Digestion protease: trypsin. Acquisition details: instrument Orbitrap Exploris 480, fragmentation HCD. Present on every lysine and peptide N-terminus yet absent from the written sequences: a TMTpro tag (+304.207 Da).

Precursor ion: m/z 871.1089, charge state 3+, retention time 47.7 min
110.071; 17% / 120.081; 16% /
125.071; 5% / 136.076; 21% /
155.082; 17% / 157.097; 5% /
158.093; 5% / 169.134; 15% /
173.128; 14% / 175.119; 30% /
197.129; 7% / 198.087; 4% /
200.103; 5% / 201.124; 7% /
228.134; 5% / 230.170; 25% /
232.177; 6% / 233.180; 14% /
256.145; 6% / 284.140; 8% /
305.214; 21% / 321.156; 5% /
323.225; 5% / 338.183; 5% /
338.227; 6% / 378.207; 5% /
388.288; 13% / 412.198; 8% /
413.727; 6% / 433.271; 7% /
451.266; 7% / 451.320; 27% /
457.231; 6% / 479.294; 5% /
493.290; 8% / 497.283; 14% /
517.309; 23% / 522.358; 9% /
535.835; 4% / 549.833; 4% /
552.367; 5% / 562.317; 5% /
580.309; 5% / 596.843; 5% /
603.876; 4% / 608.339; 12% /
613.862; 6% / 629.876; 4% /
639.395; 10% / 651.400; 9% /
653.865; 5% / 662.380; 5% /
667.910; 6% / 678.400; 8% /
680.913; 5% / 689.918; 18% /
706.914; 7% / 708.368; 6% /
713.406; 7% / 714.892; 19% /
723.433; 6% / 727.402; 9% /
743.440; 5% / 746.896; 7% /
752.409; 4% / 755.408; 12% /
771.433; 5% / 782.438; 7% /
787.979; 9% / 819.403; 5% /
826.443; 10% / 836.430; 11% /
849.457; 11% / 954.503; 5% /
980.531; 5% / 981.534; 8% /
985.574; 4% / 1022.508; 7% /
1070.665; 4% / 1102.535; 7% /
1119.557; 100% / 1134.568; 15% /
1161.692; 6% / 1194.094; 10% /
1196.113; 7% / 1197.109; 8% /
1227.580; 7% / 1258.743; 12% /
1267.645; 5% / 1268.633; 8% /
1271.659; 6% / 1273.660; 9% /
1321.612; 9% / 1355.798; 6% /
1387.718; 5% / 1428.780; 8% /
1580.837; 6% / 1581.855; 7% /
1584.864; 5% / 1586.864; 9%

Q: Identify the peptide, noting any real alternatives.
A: IREGM[+15.9949]AALQSDPWQQELYR
Chance of being right: 99%

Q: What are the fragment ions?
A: y(1) +R (175.119), y(2) +Y (338.183), y(3) +L (451.266), y(4) +E (580.309), y(5) +Q (708.368), y(6) +Q (836.430), y(7) +W (1022.508), y(8) +P (1119.557), y(10) +SD (1321.612), b(11)++ (746.896), y(1)-NH3 (158.093), y(2)-NH3 (321.156), y(6)-NH3 (819.403), y(8)-NH3 (1102.535), b(4)-NH3 (743.440), b(7)-CH4SO (985.574), b(11)-CH4SO (1428.780), PWQ internal (412.198), imm(Y) (136.076), cleaved tag (305.214)

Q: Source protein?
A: Very long-chain specific acyl-CoA dehydrogenase, mitochondrial (ACADVL, P49748), residues 614 to 632.

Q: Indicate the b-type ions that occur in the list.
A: b11.

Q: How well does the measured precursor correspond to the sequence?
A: By calculation the m/z is 871.1134, which means an error of -5.2 ppm.